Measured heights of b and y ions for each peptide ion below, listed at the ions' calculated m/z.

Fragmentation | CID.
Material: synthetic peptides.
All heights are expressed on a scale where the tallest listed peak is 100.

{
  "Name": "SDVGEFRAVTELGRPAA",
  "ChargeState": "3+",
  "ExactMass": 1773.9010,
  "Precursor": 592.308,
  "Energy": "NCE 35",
  "ms2": [[203.066, 3.0, "b2"], [258.145, 5.0, "y3"], [292.679, 1.0, "y6++"], [302.135, 6.0, "b3"], [357.201, 1.0, "y7++"], [359.156, 2.0, "b4"], [407.725, 16.0, "y8++"], [414.246, 5.0, "y4"], [431.706, 3.0, "b8++"], [457.259, 4.0, "y9++"], [471.267, 100.0, "y5"], [481.241, 34.0, "b9++"], [488.199, 7.0, "b5"], [492.777, 2.0, "y10++"], [531.764, 18.0, "b10++"], [570.828, 14.0, "y11++"], [584.352, 19.0, "y6"], [596.286, 5.0, "b11++"], [635.267, 8.0, "b6"], [644.362, 37.0, "y12++"], [652.828, 53.0, "b12++"], [681.338, 8.0, "b13++"], [708.883, 71.0, "y13++"], [713.394, 17.0, "y7"], [737.394, 82.0, "y14++"], [759.389, 42.0, "b14++"], [786.928, 42.0, "y15++"], [791.368, 3.0, "b7"], [807.915, 2.0, "b15++"], [814.442, 31.0, "y8"], [843.434, 10.0, "b16++"], [844.442, 7.0, "y16++"], [862.405, 6.0, "b8"], [961.474, 13.0, "b9"], [1062.521, 2.0, "b10"], [1191.564, 4.0, "b11"]]
}

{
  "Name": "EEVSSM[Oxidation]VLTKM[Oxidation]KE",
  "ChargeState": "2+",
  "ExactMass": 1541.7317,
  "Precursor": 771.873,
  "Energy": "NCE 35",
  "ms2": [[259.092, 10.0, "b2"], [276.155, 16.7, "y2"], [358.161, 3.3, "b3"], [423.191, 10.0, "y3"], [506.264, 3.3, "y8++"], [551.286, 13.3, "y4"], [593.296, 13.3, "y10++"], [634.299, 13.3, "b11++"], [642.831, 100.0, "y11++"], [652.333, 20.0, "y5"], [679.260, 6.7, "b6"], [698.347, 53.3, "b12++"], [707.352, 33.3, "y12++"], [765.417, 6.7, "y6"], [864.486, 10.0, "y7"], [891.413, 6.7, "b8"], [992.461, 6.7, "b9"], [1098.553, 6.7, "y9"], [1120.555, 6.7, "b10"], [1185.585, 10.0, "y10"], [1267.591, 10.0, "b11"]]
}

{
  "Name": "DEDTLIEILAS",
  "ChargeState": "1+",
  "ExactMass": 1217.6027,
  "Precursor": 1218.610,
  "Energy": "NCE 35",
  "ms2": [[574.235, 1.0, "b5"], [645.382, 1.0, "y6"], [687.320, 5.0, "b6"], [758.466, 2.0, "y7"], [816.362, 12.0, "b7"], [929.446, 41.0, "b8"], [1042.530, 66.0, "b9"], [1113.567, 100.0, "b10"]]
}

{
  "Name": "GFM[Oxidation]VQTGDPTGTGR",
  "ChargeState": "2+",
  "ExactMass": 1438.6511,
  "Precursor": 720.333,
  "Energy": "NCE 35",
  "ms2": [[618.288, 33.8, "y12++"], [680.307, 50.0, "b6"], [691.822, 1.5, "y13++"], [703.337, 39.7, "y7"], [737.329, 10.3, "b7"], [760.358, 91.2, "y8"], [852.356, 47.1, "b8"], [861.406, 100.0, "y9"], [989.465, 51.5, "y10"], [1050.456, 13.2, "b10"], [1088.533, 35.3, "y11"], [1107.478, 4.4, "b11"], [1208.525, 10.3, "b12"], [1265.547, 2.9, "b13"]]
}

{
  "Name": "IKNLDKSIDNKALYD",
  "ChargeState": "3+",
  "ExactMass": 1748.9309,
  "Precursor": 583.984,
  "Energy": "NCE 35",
  "ms2": [[242.186, 9.5, "b2"], [297.108, 14.3, "y2"], [356.229, 3.6, "b3"], [356.721, 2.4, "b6++"], [400.237, 2.4, "b7++"], [410.192, 2.4, "y3"], [456.779, 8.3, "b8++"], [469.313, 2.4, "b4"], [476.243, 4.8, "y8++"], [481.229, 2.4, "y4"], [514.293, 19.0, "b9++"], [519.759, 2.4, "y9++"], [571.314, 3.6, "b10++"], [609.324, 3.6, "y5"], [635.362, 4.8, "b11++"], [641.320, 9.5, "y11++"], [670.880, 7.1, "b12++"], [697.862, 9.5, "y12++"], [712.435, 6.0, "b6"], [723.367, 17.9, "y6"], [727.422, 21.4, "b13++"], [754.883, 100.0, "y13++"], [799.467, 3.6, "b7"], [808.954, 27.4, "b14++"], [818.931, 16.7, "y14++"], [838.394, 15.5, "y7"], [912.551, 1.2, "b8"], [951.478, 2.4, "y8"], [1038.510, 3.6, "y9"]]
}

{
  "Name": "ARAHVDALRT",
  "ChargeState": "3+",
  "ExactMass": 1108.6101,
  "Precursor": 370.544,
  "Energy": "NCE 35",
  "ms2": [[218.624, 23.0, "b4++"], [228.146, 1.0, "b2"], [268.159, 14.0, "b5++"], [276.167, 3.0, "y2"], [299.183, 5.0, "b3"], [325.672, 57.0, "b6++"], [337.695, 19.0, "y6++"], [361.191, 9.0, "b7++"], [389.251, 11.0, "y3"], [406.225, 1.0, "y7++"], [417.733, 2.0, "b8++"], [436.242, 100.0, "b4"], [441.743, 3.0, "y8++"], [460.288, 49.0, "y4"], [575.315, 81.0, "y5"], [674.383, 9.0, "y6"]]
}

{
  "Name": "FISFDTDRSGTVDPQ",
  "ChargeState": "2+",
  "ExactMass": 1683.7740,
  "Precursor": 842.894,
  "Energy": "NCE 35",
  "ms2": [[244.129, 12.0, "y2"], [261.160, 1.0, "b2"], [348.192, 1.0, "b3"], [359.156, 35.0, "y3"], [458.225, 2.0, "y4"], [559.272, 2.0, "y5"], [610.287, 4.0, "b5"], [614.286, 1.0, "b11++"], [616.294, 5.0, "y6"], [663.820, 2.0, "b12++"], [669.302, 3.0, "y12++"], [703.326, 11.0, "y7"], [711.335, 2.0, "b6"], [712.818, 14.0, "y13++"], [721.333, 20.0, "b13++"], [769.360, 7.0, "y14++"], [826.362, 5.0, "b7"], [859.427, 4.0, "y8"], [974.454, 5.0, "y9"], [982.463, 12.0, "b8"], [1069.495, 8.0, "b9"], [1075.501, 8.0, "y10"], [1126.516, 6.0, "b10"], [1190.528, 8.0, "y11"], [1227.564, 11.0, "b11"], [1326.632, 100.0, "b12"], [1337.597, 3.0, "y12"], [1424.629, 13.0, "y13"], [1441.659, 91.0, "b13"]]
}

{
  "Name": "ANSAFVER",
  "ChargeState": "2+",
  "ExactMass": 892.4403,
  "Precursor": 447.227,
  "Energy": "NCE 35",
  "ms2": [[175.119, 15.0, "y1"], [186.087, 42.0, "b2"], [273.119, 18.0, "b3"], [304.162, 24.0, "y2"], [344.156, 16.0, "b4"], [354.687, 5.0, "y6++"], [403.230, 55.0, "y3"], [411.709, 17.0, "y7++"], [491.225, 13.0, "b5"], [550.298, 100.0, "y4"], [590.293, 8.0, "b6"], [621.336, 36.0, "y5"], [708.367, 86.0, "y6"], [719.336, 7.0, "b7"]]
}

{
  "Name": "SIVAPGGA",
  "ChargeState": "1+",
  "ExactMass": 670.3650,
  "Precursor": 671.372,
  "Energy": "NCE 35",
  "ms2": [[300.192, 3.0, "b3"], [301.151, 100.0, "y4"], [371.229, 4.0, "b4"], [372.188, 27.0, "y5"], [468.282, 2.0, "b5"], [471.256, 7.0, "y6"], [525.303, 4.0, "b6"], [582.325, 9.0, "b7"]]
}

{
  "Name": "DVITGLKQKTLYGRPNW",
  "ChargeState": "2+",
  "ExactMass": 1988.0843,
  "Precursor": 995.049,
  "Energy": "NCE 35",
  "ms2": [[328.187, 2.0, "b3"], [416.193, 10.0, "y3"], [429.234, 4.0, "b4"], [486.256, 11.0, "b5"], [572.294, 10.0, "y4"], [599.340, 19.0, "b6"], [629.315, 47.0, "y5"], [680.895, 4.0, "b12++"], [695.883, 15.0, "y11++"], [709.406, 3.0, "b13++"], [727.435, 4.0, "b7"], [752.425, 8.0, "y12++"], [780.936, 24.0, "y13++"], [787.457, 42.0, "b14++"], [792.379, 47.0, "y6"], [831.460, 52.0, "y14++"], [835.983, 9.0, "b15++"], [855.493, 24.0, "b8"], [888.002, 43.0, "y15++"], [893.005, 69.0, "b16++"], [905.463, 41.0, "y7"], [937.536, 70.0, "y16++"], [983.588, 13.0, "b9"], [1006.510, 65.0, "y8"], [1084.636, 6.0, "b10"], [1134.605, 63.0, "y9"], [1197.720, 17.0, "b11"], [1262.664, 100.0, "y10"], [1360.783, 25.0, "b12"], [1390.759, 44.0, "y11"], [1417.805, 6.0, "b13"], [1503.843, 5.0, "y12"], [1560.865, 15.0, "y13"], [1573.906, 17.0, "b14"], [1661.912, 12.0, "y14"]]
}